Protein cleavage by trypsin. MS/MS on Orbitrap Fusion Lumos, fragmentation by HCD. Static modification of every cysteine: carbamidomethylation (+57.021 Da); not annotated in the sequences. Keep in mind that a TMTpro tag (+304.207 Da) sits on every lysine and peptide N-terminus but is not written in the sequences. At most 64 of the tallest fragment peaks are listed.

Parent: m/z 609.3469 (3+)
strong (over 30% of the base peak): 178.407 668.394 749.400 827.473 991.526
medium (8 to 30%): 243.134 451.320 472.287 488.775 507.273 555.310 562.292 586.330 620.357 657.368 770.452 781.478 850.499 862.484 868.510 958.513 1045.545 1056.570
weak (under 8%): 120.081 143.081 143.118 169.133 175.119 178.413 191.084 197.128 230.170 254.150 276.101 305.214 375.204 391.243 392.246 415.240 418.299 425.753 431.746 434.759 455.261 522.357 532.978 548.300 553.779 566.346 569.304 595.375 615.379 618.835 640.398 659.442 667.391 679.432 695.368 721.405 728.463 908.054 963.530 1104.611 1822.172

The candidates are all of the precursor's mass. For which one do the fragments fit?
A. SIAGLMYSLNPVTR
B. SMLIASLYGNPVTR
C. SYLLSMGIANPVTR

Pick C, SYLLSMGIANPVTR. b and y ions matched in the spectrum: 4 for A, 4 for B and 14 for C.

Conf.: 99%
Interpreted peaks:
175.12,y1
276.10,int SMG
305.21,tag ion
392.25,b1
455.26,y4-NH3
472.29,y4
555.31,b2
569.30,y5-NH3
586.33,y5
640.40,a3
657.37,y6
668.39,b3
770.45,y7
781.48,b4
827.47,y8
850.50,b5-H2O
868.51,b5
958.51,y9
1045.55,y10
1056.57,b7